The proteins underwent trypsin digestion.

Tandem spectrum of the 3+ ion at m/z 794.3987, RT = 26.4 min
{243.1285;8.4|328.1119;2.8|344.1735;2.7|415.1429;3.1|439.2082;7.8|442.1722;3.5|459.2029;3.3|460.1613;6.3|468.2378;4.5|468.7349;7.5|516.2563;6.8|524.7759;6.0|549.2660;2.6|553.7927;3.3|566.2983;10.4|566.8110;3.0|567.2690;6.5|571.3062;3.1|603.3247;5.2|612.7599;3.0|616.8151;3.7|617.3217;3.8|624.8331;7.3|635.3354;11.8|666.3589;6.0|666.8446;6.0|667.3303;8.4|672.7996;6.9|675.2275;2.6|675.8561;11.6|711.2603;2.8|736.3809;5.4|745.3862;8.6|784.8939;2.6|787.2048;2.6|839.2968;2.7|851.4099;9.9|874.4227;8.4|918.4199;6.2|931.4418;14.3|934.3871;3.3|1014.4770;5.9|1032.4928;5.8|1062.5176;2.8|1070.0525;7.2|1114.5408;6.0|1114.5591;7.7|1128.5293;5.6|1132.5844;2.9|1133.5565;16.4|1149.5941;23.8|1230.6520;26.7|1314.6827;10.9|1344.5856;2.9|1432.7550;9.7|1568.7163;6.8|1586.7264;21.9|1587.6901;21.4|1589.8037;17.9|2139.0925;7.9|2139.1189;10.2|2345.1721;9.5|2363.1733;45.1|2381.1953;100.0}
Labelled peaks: 2381.1953 precursor | 1230.6520 b11-H2O | 1149.5941 b10 | 1133.5565 y11 | 931.4418 y9 | 566.2983 b10-H2O^2 | 1432.7550 b13-H2O | 745.3862 y7 | 667.3303 y13^2 | 874.4227 y8 | 2139.0925 y20 | 624.8331 b11^2 | 1070.0525 y20^2 | 567.2690 y11^2 | 666.8446 b12-NH3^2 | 524.7759 b9^2 | 666.3589 b12-H2O^2 | 1014.4770 y10-H2O | 1032.4928 y10 | 468.2378 b8^2 | 617.3217 y12^2+i | 616.8151 y12^2 | 1132.5844 b10-NH3
Shortlist:
  QNPDRPINLTVTTGESSSLHSK: good, 90%
Modifications: none
Monoisotopic mass: 2380.1983 Da
Precursor mass error: -10.1 ppm
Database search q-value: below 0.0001
Order taken from the database: Q1-N2, P3-N8, S16-K22